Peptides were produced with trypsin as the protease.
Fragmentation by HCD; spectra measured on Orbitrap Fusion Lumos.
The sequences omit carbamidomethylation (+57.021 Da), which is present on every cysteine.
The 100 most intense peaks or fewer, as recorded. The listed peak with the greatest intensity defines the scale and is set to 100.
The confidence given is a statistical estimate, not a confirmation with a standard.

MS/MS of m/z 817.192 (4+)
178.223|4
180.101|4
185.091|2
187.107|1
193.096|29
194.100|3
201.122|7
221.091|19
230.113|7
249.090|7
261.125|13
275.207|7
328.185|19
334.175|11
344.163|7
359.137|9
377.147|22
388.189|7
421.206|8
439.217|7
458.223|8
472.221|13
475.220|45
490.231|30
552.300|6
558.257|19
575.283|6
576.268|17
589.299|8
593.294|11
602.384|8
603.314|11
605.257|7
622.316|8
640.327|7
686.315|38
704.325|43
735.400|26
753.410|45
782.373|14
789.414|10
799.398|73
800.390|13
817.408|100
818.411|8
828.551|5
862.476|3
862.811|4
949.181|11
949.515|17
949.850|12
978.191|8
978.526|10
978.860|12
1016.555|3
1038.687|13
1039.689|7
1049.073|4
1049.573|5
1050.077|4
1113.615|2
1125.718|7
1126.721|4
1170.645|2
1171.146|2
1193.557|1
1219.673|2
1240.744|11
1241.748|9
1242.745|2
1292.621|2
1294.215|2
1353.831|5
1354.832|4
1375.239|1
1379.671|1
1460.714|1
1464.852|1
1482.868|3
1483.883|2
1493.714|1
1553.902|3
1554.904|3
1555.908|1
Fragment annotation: 187.107 = y3-NH3 2+, 193.096 = a2, 194.100 = a2 M+1, 221.091 = b2, 275.207 = y2, 334.175 = b3, 421.206 = b4, 602.384 = y5, 828.551 = y7, 862.476 = y23 3+, 862.811 = y23 3+ M+1, 949.181 = y25 3+, 949.515 = y25 3+ M+1, 949.850 = y25 3+ M+2, 978.191 = y26 3+, 978.526 = y26 3+ M+1, 978.860 = y26 3+ M+2, 1038.687 = y9, 1039.689 = y9 M+1, 1049.073 = y19 2+, 1049.573 = y19 2+ M+1, 1050.077 = y19 2+ M+2, 1219.673 = y22 2+
Hits:
1. GYLSPYFVNKPDTM(+15.99)VAELEGPLLLLVDKK - 60%
2. GYLSPYFVNKPDTMVAELEGP(+15.99)LLLLVDKK - 30%
Same sequence; the site is what is uncertain.